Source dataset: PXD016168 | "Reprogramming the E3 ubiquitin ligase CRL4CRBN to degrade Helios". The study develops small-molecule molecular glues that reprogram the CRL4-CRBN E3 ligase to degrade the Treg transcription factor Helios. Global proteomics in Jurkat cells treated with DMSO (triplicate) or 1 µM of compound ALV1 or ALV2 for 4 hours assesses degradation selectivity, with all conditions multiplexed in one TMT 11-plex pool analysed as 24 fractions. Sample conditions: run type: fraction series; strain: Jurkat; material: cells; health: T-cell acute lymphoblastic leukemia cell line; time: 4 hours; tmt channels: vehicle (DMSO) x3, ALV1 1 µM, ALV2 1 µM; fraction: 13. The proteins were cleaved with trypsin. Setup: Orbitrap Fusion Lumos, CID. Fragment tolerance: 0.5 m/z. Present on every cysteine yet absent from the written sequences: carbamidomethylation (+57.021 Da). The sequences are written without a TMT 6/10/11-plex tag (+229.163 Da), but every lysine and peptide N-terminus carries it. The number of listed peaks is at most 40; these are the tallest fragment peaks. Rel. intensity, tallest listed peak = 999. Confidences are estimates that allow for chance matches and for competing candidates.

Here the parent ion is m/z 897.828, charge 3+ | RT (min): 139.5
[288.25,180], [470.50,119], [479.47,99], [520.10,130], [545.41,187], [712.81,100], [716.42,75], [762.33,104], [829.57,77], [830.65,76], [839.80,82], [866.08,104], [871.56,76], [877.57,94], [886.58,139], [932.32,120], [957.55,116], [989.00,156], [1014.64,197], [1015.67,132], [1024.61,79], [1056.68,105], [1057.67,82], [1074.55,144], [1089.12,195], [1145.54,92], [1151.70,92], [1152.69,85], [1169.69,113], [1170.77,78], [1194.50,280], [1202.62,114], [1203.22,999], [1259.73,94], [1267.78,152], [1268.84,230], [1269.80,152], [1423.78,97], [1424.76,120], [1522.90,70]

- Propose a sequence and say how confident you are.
  TLTPGGNSVIVGNTHGQLAEIDLR [very strong, 99%]

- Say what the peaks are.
  1268.84 = b11+, 1014.64 = y9+, 545.41 = b3+, 288.25 = y2+, 1269.80 = b11+ iso1, 1074.55 = y21++, 1015.67 = y9+ iso1, 932.32 = b17++, 957.55 = y8+ or b8+, 1202.62 = b22++, 1169.69 = b10+, 1056.68 = b9+, 762.33 = y14++ or b14-H2O++, 712.81 = y13++, 479.47 = y8++ or b8++, 1423.78 = y13+, 1151.70 = y10+, 1145.54 = b21++, 839.80 = b15++, 1057.67 = b9+ iso1, 1170.77 = b10+ iso1, 829.57 = y7+, 716.42 = y6+

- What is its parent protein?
  WD repeat-containing protein 74 (WDR74, Q6RFH5), residues 234 to 257.